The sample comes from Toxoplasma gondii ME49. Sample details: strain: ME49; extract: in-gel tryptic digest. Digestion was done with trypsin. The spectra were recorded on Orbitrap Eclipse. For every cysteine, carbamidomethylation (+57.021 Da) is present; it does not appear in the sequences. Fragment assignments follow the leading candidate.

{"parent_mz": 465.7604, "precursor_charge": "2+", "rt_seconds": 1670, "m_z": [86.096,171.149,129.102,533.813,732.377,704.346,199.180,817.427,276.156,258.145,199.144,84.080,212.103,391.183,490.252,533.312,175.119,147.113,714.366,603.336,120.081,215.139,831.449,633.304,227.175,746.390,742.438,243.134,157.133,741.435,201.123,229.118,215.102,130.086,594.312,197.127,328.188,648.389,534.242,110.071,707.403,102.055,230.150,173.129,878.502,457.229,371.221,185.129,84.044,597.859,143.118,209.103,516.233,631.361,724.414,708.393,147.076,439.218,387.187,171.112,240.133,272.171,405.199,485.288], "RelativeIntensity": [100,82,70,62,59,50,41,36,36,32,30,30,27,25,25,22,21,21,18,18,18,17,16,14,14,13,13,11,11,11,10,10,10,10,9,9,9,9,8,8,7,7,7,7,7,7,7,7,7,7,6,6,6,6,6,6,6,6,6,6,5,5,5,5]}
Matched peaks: 147.113 -> y1 | 276.156 -> y2 | 405.199 -> y3 | 534.242 -> y4 | 633.304 -> y5 | 704.346 -> y6 | 817.427 -> y7 | 227.175 -> b2 | 129.102 -> y1-H2O | 130.086 -> y1-NH3 | 258.145 -> y2-H2O | 387.187 -> y3-H2O | 516.233 -> y4-H2O | 199.180 -> a2 | 84.044 -> imm E-H2O | 84.080 -> imm K-NH3 | 86.096 -> imm L/I | 102.055 -> imm E
Match: LLAVEEEK
Confidence: almost certain
Chemical formula: C41H71N9O15; Intensity explained: 41%; Cleavages seen: 7 of 7; Species: Toxoplasma gondii; Neutral mass: 929.506 Da